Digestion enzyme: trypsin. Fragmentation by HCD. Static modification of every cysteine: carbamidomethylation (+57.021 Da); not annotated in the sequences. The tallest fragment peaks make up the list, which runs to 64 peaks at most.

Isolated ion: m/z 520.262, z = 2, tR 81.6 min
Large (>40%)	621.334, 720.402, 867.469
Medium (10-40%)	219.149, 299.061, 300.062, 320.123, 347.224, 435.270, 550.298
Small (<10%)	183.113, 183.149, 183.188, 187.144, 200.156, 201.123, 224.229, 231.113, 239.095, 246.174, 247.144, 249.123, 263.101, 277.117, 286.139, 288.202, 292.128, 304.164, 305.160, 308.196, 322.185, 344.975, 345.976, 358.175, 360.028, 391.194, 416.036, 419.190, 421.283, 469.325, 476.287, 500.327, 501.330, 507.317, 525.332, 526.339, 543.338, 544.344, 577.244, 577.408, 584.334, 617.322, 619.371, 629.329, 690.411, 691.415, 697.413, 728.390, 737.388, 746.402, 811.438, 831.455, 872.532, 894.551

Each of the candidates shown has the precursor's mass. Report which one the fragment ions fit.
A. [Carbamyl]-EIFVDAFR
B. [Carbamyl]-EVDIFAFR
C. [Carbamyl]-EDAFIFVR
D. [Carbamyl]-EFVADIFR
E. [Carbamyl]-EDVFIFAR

Answer: D, [Carbamyl]-EFVADIFR.

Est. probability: 0.99
Fragment annotation:
621.334 → y(5)
867.469 → y(7)
720.402 → y(6)
320.123 → b(2)
550.298 → y(4)
435.270 → y(3)
219.149 → int(FV-CO)
419.190 → b(3)
322.185 → y(2)
305.160 → y(2)-NH3
247.144 → int(FV)
292.128 → a(2)
391.194 → a(3)
286.139 → int(VAD)